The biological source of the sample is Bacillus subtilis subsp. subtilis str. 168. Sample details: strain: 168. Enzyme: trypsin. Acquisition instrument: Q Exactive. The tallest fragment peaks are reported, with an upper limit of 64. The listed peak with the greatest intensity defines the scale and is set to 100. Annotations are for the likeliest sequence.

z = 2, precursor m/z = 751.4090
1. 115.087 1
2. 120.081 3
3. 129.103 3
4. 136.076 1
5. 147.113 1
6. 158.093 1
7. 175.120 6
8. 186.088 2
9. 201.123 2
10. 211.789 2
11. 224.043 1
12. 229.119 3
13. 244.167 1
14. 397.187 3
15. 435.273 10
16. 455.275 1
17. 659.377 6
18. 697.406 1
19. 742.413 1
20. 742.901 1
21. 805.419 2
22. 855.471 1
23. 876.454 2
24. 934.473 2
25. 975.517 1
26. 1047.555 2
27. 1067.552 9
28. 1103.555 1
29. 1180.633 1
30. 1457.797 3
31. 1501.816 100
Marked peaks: {"precursor": 1501.816, "y_3": 435.273, "b_10": 1067.552, "y_1": 175.120, "imm F": 120.081, "b_2": 186.088, "y_8": 934.473, "y_7": 805.419, "y_9": 1047.555, "b_11": 1180.633, "precursor-NH3²⁺": 742.901, "precursor-H2O²⁺": 742.413, "b_4": 455.275, "b_6": 697.406, "b_8": 855.471, "a_2": 158.093}
First choice: ANIRIEGTPDLFR [99%]
Mods: none
Molecular formula: C66H108N20O20
Explained intensity: 82%
Bonds covered: 8 of 12
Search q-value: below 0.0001
Source protein: GMP synthase [glutamine-hydrolyzing] (guaA, P29727)
Residues: 110-122
Taxon: Bacillus subtilis